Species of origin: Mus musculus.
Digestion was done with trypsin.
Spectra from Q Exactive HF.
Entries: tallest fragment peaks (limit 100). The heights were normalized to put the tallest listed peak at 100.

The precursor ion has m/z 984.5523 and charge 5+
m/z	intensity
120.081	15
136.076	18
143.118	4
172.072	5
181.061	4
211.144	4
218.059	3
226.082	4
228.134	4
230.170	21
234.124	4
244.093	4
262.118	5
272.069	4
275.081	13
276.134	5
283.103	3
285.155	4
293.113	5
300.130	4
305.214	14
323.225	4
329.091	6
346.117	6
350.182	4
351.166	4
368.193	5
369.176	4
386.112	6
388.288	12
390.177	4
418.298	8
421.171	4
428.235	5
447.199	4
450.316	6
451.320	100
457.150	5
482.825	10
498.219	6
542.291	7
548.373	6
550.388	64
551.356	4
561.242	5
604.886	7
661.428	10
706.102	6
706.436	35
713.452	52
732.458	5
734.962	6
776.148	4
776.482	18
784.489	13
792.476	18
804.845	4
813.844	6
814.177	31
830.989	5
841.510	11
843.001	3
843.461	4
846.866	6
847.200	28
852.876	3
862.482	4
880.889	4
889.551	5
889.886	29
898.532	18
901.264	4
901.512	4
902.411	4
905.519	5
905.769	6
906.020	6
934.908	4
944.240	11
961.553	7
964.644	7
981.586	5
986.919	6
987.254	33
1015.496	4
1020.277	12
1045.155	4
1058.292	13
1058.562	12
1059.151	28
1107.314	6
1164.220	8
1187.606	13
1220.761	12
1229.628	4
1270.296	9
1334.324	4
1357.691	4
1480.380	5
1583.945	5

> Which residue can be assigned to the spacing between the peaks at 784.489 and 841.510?
For a gap of 57.021, the match is glycine (G), with residue mass 57.021.

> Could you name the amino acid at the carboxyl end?
K, lysine.

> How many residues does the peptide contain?
Residues: 32.

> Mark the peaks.
y(1) 451.320, y(2) 550.388, y(3) 713.452, y(4) 784.489, y(5) 841.510, y(6) 898.532, y(7) 1058.562, y(8) 1187.606, b(1) 418.298, b(3) 964.644, b(3)++ 482.825, b(5)++ 604.886, b(6)++ 661.428, b(7)++ 734.962, b(8) 1583.945, b(8)++ 792.476, b(9)++ 843.001, b(10)++ 1059.151, b(10)+++ 706.436, b(12)++ 1164.220, b(12)+++ 776.482, b(13)++ 1220.761, b(13)+++ 814.177, b(14)++ 1270.296, b(14)+++ 847.200, b(15)++ 1334.324, b(15)+++ 889.886, b(16)+++ 944.240, b(17)++ 1480.380, b(17)+++ 987.254, b(18)+++ 1020.277, b(19)+++ 1058.292, b(20)+++ 1107.314, internal-NG 172.072, internal-PL 211.144, internal-C(cam)G 218.059, internal-VQ 228.134, internal-NF-CO 234.124, internal-NF 262.118, internal-C(cam)GG 275.081, internal-FQ 276.134, internal-NGI 285.155, internal-YE 293.113, internal-QNG 300.130, internal-C(cam)GGA 346.117, internal-NFQ 390.177, internal-QYE 421.171, internal-FQNG 447.199, internal-PLIVQ 551.356, imm F 120.081, imm Y 136.076, cleaved tag 305.214

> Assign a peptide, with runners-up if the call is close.
(tmtpro)-LNK(tmtpro)PFLFDTK(tmtpro)PLIVQYEVNFQNGIEC(cam)GGAYVK(tmtpro)
Assignment confidence: near certain, 99%

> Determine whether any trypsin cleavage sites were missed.
No site was missed.

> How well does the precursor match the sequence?
Expected m/z 984.5523; deviation 0.0 ppm.

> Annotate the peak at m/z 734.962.
Peak m/z 734.962 -> b(7)++: the first 7 residues (LNKPFLF), charge 2+.

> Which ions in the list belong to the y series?
y1, y2, y3, y4, y5, y6, y7 and y8.